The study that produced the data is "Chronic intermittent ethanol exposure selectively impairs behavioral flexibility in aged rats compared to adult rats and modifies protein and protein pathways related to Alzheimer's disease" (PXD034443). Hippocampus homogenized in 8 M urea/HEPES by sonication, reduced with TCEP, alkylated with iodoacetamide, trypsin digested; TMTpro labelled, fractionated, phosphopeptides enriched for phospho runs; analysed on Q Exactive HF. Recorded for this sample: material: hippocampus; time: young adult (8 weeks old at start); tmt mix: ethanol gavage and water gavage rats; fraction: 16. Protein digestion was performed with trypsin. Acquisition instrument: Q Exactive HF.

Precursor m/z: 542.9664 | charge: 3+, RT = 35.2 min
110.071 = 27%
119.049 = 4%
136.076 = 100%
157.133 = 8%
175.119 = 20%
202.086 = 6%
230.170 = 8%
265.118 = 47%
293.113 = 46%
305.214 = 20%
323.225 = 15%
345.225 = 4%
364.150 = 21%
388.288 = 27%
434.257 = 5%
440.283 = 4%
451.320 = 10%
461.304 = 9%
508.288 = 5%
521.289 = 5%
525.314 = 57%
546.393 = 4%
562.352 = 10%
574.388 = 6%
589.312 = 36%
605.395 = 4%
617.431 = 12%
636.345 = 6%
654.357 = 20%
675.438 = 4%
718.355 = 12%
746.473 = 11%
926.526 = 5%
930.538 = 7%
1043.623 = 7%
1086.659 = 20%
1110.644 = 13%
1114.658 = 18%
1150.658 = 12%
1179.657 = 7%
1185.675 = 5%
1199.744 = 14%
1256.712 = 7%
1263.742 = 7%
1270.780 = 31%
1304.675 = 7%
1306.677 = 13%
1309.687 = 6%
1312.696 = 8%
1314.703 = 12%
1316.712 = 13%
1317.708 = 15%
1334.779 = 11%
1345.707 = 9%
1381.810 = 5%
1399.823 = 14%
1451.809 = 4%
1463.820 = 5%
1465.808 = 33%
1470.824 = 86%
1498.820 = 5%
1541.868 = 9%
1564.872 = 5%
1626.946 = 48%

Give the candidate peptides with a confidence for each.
{"YEALK[TMTpro]EPM[Oxidation]VAR": 0.90, "YEALK[TMTpro]EP[Oxidation]MVAR": 0.05}

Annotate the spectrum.
136.076  imm(Y)
175.119  y1
265.118  a2
293.113  b2
305.214  tag ion
345.225  y3
364.150  b3
525.314  y5-64
589.312  y5
617.431  int(ALK[TMTpro])
654.357  y6-64
675.438  int(LK[TMTpro]E)
718.355  y6
746.473  int(EALK[TMTpro])
1086.659  y7-64
1150.658  y7
1199.744  y8-64
1263.742  y8
1270.780  y9-64
1334.779  y9
1399.823  y10-64
1463.820  y10

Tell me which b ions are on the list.
b2 and b3.

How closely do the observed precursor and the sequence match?
theoretical_mz=542.9663; error=+0.1 ppm.